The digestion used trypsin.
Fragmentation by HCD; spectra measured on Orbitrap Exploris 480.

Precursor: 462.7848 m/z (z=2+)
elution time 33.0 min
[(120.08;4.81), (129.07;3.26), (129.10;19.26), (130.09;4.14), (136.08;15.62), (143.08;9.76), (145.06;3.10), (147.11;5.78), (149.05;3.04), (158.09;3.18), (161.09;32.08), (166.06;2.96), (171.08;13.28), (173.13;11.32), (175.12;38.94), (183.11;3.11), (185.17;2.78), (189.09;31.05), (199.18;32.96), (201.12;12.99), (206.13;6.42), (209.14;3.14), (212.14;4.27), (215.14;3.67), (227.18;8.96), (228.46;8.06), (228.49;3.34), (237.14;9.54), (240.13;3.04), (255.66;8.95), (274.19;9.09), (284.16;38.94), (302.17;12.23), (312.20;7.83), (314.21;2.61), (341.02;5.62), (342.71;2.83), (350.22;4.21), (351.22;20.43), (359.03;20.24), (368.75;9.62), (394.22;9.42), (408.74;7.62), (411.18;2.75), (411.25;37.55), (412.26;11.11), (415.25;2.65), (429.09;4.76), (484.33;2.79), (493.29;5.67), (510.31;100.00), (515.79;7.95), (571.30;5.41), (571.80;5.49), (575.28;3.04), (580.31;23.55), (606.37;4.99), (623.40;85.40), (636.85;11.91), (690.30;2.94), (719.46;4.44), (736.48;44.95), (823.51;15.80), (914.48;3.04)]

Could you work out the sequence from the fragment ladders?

With m/z 462.7848 and charge 2+, the precursor has a neutral mass of 923.555 Da.

Starting from water plus a proton (19.018), the y series reads from the C-terminus:
y1 175.12: +156.10 = R
y2 274.19: +99.07 = V
y3 411.25: +137.06 = H
y4 510.31: +99.06 = V
y5 623.40: +113.09 = L/I
y6 736.48: +113.08 = L/I
y7 823.51: +87.03 = S
Remainder from the last y ion to MH+: 101.05 = T

The b series goes from the N-terminus, and its starting value is a proton (1.007):
b2 189.09: +188.08 = a gap that could be S + T
b3 302.17: +113.08 = L/I
b4 415.25: +113.08 = L/I

The peptide in the match is TSLIVHVR, at 923.555 Da by calculation. The ladders do not distinguish L from I.

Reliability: 0.99
Matched peaks:
510.31,y4+
623.40,y5+
736.48,y6+
175.12,y1+
284.16,b3-H2O+
411.25,y3+
199.18,internal LI-CO
161.09,a2+
189.09,b2+
823.51,y7+
171.08,b2-H2O+
201.12,internal SL
302.17,b3+
173.13,internal SL-CO
412.26,y7++
368.75,y6++
237.14,internal VH
394.22,y3-NH3+
274.19,y2+
227.18,internal LI
255.66,y4++
312.20,y5++
493.29,y4-NH3+
606.37,y5-NH3+
719.46,y6-NH3+
350.22,internal IVH
158.09,y1-NH3+
209.14,internal VH-CO
183.11,internal SL-H2O
415.25,b4+
314.21,internal SLI